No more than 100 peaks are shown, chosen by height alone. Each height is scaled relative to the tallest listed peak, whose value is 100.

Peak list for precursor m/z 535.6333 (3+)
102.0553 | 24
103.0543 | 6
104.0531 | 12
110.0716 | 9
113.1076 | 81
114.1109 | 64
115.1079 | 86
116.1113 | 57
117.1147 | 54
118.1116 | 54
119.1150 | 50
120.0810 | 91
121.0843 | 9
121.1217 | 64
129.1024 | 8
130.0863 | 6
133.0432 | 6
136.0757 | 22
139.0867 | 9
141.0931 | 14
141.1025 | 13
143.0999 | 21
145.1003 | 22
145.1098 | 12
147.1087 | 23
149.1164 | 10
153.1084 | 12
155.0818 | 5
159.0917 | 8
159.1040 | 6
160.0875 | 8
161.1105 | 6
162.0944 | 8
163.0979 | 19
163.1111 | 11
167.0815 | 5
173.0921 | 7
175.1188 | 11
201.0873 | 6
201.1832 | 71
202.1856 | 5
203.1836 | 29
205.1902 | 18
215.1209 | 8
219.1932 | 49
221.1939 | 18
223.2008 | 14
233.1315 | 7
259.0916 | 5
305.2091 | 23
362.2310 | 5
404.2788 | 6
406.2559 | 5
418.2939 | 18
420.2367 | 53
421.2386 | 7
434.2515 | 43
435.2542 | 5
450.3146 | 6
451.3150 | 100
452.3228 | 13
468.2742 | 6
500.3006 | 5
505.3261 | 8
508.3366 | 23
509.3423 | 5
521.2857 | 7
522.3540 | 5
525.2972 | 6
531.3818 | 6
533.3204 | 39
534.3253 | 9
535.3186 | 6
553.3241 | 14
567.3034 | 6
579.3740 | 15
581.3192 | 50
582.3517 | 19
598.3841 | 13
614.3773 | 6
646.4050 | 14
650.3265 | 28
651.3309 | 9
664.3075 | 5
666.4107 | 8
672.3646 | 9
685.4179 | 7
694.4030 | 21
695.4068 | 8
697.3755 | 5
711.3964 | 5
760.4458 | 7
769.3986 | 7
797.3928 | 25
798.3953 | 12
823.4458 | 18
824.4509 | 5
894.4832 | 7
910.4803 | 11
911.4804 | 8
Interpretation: [iTRAQ8plex]-EFIEAEMK[iTRAQ8plex], firm, 99%
Elemental formula: C58[13C]14H117N15[15N]2O21S
Calculated mass: 1603.8741 Da
Backbone bonds with an ion: 7 of 7
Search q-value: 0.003
Peak labels:
mz,ion
451.3150,y1
115.1079,tag reporter
113.1076,tag reporter
114.1109,tag reporter
121.1217,tag reporter
116.1113,tag reporter
118.1116,tag reporter
117.1147,tag reporter
119.1150,tag reporter
581.3192,b2
434.2515,b1
102.0553,imm E
305.2091,tag ion
694.4030,b3
582.3517,y2
823.4458,b4
553.3241,a2
452.3228,y1 13C
104.0531,imm M
695.4068,b3 13C
666.4107,a3
894.4832,b5
435.2542,b1 13C
406.2559,a1
711.3964,y3
824.4509,b4 13C

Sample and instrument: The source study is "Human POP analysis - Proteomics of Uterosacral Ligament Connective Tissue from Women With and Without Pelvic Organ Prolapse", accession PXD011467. The analysed material came from Homo sapiens. Sample details: material: uterosacral ligament connective tissue. enzyme=trypsin. The instrument used was Q Exactive.